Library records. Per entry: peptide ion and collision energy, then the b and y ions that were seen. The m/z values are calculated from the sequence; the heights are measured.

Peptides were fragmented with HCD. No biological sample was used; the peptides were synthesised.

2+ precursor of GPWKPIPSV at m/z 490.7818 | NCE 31
118.086 51 y1
155.081 29 b2
205.118 70 y2
302.171 95 y3
341.161 37 b3
388.726 12 b7 2+
462.271 9 y8 2+
469.256 22 b4
512.308 8 y5
566.309 16 b5
640.403 15 y6
679.393 100 b6
826.482 10 y7
863.477 13 b8

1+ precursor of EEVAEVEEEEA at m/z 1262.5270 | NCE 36
219.098 5 y2
259.092 100 b2
358.161 57 b3
429.198 29 b4
558.241 18 b5
657.309 5 b6

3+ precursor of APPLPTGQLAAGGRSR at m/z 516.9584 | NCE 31
169.097 10 b2
175.119 1 y1
266.150 5 b3
379.234 3 b4
486.770 1 y10 2+
532.295 1 y5
537.294 2 y11 2+
585.821 58 y12 2+
603.332 3 y6
642.363 9 y13 2+
674.369 1 y7
690.889 100 y14 2+
739.415 2 y15 2+
787.453 1 y8
1170.634 1 y12

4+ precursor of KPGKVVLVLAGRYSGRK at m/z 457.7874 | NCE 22
147.113 4 y1
226.155 2 b2
255.674 2 b5 2+
283.176 2 b3
305.208 10 b6 2+
312.220 1 b9 3+
336.530 6 y9 3+
361.750 17 b7 2+
369.552 7 y10 3+
407.247 5 y11 3+
411.284 23 b8 2+
412.230 12 y7 2+
447.267 1 y4
447.749 54 y8 2+
467.826 8 b9 2+
473.293 2 y13 3+
503.345 2 b10 2+
504.291 100 y9 2+
510.340 5 b5
515.991 2 y14 3+
534.998 4 y15 3+
553.825 57 y10 2+
567.349 71 y16 3+
609.408 7 b6
610.367 28 y11 2+
659.901 5 y12 2+
709.436 3 y13 2+
722.492 6 b7
821.561 2 b8

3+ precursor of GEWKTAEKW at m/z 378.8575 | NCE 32
187.071 61 b2
205.097 59 y1
333.192 100 y2
381.711 28 y6 2+
462.235 46 y3
465.738 8 b8 2+
474.751 11 y7 2+
533.272 35 y4
634.320 90 y5
762.414 52 y6

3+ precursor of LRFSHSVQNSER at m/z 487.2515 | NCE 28
175.119 16 y1
253.122 1 y4 2+
270.192 3 b2
304.162 3 y2
317.151 6 y5 2+
321.180 45 b5 2+
364.696 89 b6 2+
366.685 3 y6 2+
391.194 6 y3
410.201 4 y7 2+
414.230 23 b7 2+
417.261 1 b3
478.259 22 b8 2+
504.293 11 b4
505.237 43 y4
535.281 7 b9 2+
578.797 4 b10 2+
595.781 5 y10 2+
633.295 100 y5
641.352 27 b5
643.318 6 b11 2+
673.832 2 y11 2+
728.384 12 b6
732.363 32 y6
819.396 31 y7
827.452 10 b7